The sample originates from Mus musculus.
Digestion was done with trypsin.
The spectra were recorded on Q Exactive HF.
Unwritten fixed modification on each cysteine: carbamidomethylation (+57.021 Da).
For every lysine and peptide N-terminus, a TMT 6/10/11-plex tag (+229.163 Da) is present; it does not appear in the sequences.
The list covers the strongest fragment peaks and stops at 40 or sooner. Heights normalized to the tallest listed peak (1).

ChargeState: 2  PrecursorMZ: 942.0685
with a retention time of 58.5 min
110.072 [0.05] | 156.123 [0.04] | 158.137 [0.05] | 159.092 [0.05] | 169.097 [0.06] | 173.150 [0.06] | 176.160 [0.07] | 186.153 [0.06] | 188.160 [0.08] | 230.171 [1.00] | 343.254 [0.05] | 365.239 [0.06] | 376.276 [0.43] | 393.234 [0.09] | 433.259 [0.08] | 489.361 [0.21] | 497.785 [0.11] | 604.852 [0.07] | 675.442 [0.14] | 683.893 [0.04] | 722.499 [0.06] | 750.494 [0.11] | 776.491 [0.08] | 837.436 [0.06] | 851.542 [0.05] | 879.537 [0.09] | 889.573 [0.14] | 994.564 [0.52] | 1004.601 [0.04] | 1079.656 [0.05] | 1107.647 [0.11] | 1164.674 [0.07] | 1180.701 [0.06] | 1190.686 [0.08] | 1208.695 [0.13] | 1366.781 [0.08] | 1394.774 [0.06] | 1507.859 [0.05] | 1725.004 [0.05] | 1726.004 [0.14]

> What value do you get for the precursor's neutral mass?
The calculation (m/z − 1.00728) × 2 returns 1882.122 Da.

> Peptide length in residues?
A total of 9 residues.

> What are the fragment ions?
immonium W = 159.092 | cleaved tag = 230.171 | a1 = 365.239 | y1 = 376.276 | b1 = 393.234 | y2 = 489.361 | b4++ = 497.785 | b6++ = 604.852 | y3 = 675.442 | a2 = 722.499 | b2 = 750.494 | y4 = 776.491 | a3 = 851.542 | b3 = 879.537 | y5 = 889.573 | b4 = 994.564 | y6 = 1004.601 | a5 = 1079.656 | b5 = 1107.647 | a6 = 1180.701 | b6-H2O = 1190.686 | b6 = 1208.695 | a7 = 1366.781 | b7 = 1394.774 | b8 = 1507.859

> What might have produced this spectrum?
1) YKEDLTWLK (confidence 99%)

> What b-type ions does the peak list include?
b1, b2, b3, b4, b5, b6, b7 and b8.